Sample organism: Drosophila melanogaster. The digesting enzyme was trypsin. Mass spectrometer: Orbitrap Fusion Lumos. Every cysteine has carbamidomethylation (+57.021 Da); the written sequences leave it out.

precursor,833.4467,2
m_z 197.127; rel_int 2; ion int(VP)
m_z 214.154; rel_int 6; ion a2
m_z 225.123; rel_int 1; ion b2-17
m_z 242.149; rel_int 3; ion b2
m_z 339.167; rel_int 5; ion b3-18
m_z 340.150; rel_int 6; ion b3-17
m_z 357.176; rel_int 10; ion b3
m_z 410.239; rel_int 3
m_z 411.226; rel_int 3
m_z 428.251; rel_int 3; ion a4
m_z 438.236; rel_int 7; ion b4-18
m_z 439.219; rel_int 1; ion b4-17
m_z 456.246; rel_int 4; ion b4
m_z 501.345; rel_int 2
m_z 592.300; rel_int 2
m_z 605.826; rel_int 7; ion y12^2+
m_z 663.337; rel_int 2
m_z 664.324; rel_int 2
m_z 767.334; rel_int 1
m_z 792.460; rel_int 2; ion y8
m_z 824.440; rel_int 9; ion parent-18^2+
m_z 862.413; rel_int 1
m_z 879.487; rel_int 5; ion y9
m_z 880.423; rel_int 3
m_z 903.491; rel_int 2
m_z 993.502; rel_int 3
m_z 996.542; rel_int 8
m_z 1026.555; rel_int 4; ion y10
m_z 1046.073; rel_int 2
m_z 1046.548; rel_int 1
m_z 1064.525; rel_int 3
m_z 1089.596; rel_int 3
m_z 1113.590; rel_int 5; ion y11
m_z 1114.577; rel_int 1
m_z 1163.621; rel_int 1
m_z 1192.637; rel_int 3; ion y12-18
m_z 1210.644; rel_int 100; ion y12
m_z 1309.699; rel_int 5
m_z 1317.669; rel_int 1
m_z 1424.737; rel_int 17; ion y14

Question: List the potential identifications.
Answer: QIDVPSFSGSFGILAK, probability 99%

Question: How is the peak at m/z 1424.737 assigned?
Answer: The identity of the m/z 1424.737 peak is y14: the last 14 residues (DVPSFSGSFGILAK), charge 1+.